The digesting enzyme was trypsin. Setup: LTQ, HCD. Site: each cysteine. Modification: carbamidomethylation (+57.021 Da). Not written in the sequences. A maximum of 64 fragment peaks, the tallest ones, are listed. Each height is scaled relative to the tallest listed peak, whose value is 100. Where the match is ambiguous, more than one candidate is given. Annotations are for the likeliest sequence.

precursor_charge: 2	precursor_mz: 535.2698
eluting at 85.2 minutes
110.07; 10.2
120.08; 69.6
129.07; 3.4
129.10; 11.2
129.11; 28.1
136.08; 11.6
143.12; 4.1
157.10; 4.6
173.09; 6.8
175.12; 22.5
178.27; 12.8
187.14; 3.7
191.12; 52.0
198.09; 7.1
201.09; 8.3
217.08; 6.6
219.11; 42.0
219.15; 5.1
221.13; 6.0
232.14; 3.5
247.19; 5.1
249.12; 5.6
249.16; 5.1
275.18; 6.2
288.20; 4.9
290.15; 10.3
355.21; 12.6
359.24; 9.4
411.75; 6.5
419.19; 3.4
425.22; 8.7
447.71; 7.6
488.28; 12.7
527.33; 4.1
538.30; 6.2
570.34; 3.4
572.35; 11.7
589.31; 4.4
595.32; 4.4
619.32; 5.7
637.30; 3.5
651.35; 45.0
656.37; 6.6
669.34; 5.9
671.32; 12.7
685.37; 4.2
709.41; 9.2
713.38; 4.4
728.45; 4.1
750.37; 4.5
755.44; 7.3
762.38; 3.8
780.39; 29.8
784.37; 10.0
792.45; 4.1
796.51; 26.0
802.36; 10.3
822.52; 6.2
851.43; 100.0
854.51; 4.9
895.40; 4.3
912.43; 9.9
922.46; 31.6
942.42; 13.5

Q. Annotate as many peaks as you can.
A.
175.12 → y1 +R
288.20 → y2 +L
359.24 → y3 +A
488.28 → y4 +E
651.35 → y5 +Y
780.39 → y6 +E
851.43 → y7 +A
922.46 → y8 +A
219.11 → b2 +FA
290.15 → b3 +A
419.19 → b4 +E
762.38 → y6-18
191.12 → a2
173.09 → AE-28 internal
201.09 → AE internal
120.08 → immonium F
136.08 → immonium Y

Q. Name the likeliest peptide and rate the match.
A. FAAEYEALR, probability 99%

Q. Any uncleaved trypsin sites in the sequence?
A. None present.